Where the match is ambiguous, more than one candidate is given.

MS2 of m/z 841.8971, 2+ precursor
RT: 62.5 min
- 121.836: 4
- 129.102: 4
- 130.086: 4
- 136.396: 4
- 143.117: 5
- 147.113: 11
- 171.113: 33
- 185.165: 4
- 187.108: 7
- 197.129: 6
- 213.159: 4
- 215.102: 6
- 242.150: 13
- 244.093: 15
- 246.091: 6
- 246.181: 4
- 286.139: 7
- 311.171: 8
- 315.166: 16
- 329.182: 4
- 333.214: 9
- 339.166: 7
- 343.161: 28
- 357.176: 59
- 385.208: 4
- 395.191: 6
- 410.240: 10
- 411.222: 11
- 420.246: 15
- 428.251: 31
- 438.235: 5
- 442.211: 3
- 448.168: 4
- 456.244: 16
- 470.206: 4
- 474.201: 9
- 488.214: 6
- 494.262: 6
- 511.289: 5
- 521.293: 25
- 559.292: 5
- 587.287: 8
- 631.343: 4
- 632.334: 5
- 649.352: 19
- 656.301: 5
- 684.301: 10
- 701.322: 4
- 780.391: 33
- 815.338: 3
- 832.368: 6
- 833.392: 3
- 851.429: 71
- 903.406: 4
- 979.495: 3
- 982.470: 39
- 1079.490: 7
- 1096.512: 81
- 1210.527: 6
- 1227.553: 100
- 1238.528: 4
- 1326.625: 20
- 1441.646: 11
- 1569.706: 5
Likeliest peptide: LGADVMNMAMQTSSVK
Est. probability: 99%
Formula: C68H119N19O24S3 | Theoretical neutral mass: 1681.7837 Da | Precursor error: -2.4 ppm | Explained intensity: 85% | Bonds covered: 15 of 15 | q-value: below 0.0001 | Source protein: Aspartate carbamoyltransferase catalytic subunit (pyrB, A1B548) | Residues the ladder does not order: none
What each peak is:
* 129.102 = y1-18
* 130.086 = y1-17
* 143.117 = a2
* 147.113 = y1
* 171.113 = b2
* 187.108 = internal-SV
* 215.102 = internal-DV
* 242.150 = b3
* 244.093 = internal-GAD
* 246.091 = internal-MN
* 246.181 = y2
* 286.139 = internal-ADV
* 329.182 = a4
* 333.214 = y3
* 339.166 = b4-18
* 343.161 = internal-GADV
* 357.176 = b4
* 420.246 = y4
* 428.251 = a5
* 438.235 = b5-18
* 448.168 = internal-MNMA
* 456.244 = b5
* 521.293 = y5
* 559.292 = a6
* 587.287 = b6
* 631.343 = y6-18
* 649.352 = y6
* 684.301 = b7-17
* 701.322 = b7
* 780.391 = y7
* 815.338 = b8-17
* 832.368 = b8
* 833.392 = precursor-17^2
* 851.429 = y8
* 903.406 = b9
* 982.470 = y9
* 1079.490 = y10-17
* 1096.512 = y10
* 1210.527 = y11-17
* 1227.553 = y11
* 1326.625 = y12
* 1441.646 = y13
* 1569.706 = y15

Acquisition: Derived from Paracoccus denitrificans SD1. Sample details: material: cells. Digest: trypsin. Instrument: Orbitrap Exploris 480; fragmentation: HCD.